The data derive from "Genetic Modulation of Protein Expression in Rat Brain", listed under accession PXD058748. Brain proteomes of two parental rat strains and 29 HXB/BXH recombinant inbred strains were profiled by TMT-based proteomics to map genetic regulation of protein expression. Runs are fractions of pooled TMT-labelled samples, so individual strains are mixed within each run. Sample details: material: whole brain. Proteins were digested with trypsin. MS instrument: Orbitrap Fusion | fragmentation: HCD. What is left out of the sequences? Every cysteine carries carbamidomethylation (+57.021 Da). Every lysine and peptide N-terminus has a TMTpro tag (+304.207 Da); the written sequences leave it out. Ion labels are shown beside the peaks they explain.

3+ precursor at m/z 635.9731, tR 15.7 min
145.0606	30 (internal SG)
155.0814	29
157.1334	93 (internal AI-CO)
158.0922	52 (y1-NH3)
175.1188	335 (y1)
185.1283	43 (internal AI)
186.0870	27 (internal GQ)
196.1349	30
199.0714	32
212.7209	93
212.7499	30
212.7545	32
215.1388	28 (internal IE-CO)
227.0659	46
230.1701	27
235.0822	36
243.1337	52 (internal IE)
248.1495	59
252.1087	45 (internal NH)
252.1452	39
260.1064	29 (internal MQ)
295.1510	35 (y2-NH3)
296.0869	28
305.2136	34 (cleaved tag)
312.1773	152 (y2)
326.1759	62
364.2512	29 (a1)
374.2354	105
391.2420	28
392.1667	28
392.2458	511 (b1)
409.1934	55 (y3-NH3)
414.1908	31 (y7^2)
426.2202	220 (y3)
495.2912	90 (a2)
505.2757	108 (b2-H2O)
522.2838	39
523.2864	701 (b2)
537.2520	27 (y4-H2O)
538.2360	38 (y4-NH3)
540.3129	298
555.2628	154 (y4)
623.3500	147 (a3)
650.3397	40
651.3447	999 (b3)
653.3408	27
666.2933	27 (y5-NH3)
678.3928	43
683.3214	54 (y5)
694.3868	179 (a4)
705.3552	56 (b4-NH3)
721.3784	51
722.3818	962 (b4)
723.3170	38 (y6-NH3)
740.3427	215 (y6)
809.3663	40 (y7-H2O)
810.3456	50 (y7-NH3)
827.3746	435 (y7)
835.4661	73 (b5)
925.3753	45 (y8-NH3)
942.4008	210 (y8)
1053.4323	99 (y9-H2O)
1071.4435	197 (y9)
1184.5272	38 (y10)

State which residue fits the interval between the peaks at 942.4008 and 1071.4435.
The distance between the peaks is 129.0427, which fits the residue mass of glutamate (E), 129.0426.

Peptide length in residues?
It has 14 residues.

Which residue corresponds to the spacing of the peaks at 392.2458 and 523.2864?
Between the peaks lies a gap of 131.0406, matching methionine (M), for which the residue mass is 131.0405.

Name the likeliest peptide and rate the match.
SMQAIEDSGQENHR (very high)

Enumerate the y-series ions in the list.
y1, y2, y3, y4, y5, y6, y7, y8, y9 and y10.

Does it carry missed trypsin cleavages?
No missed cleavages.

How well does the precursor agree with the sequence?
The error is +0.2 ppm, given a calculated m/z of 635.9730.